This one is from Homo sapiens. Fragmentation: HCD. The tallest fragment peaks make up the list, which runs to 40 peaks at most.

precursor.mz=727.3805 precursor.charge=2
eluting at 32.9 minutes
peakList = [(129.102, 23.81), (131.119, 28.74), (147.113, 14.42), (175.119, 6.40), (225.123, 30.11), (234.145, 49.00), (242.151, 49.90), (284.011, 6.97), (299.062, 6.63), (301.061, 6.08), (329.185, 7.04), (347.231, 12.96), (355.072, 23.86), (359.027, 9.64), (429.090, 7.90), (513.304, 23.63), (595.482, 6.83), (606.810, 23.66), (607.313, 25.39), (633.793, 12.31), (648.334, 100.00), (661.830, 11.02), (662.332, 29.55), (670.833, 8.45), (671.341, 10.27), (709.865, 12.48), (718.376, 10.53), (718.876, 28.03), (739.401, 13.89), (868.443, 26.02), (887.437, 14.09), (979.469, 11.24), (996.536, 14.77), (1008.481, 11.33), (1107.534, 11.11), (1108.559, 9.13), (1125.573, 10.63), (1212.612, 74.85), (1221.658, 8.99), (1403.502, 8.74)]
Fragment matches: 129.102 y1-H2O; 147.113 y1; 225.123 b2-NH3; 234.145 y2; 242.151 b2; 329.185 b3; 347.231 y3; 606.810 y10^2+; 607.313 y10^2+ 13C; 661.830 y11-H2O^2+; 662.332 y11-NH3^2+; 670.833 y11^2+; 671.341 y11^2+ 13C; 718.376 precursor-H2O^2+; 718.876 precursor-NH3^2+; 739.401 y6; 868.443 y7; 979.469 b8; 996.536 y8; 1107.534 b9; 1108.559 y9-NH3; 1125.573 y9; 1212.612 y10
Best match: LQSEKETYQLSK, near certain
PTMs: none
Elemental formula: C63H104N16O23
Precursor mass error: +0.3 ppm
Matched intensity: 63%
Taxon: Homo sapiens
Precursor neutral mass: 1452.746 Da
Stretches of unproven order: T7-Y8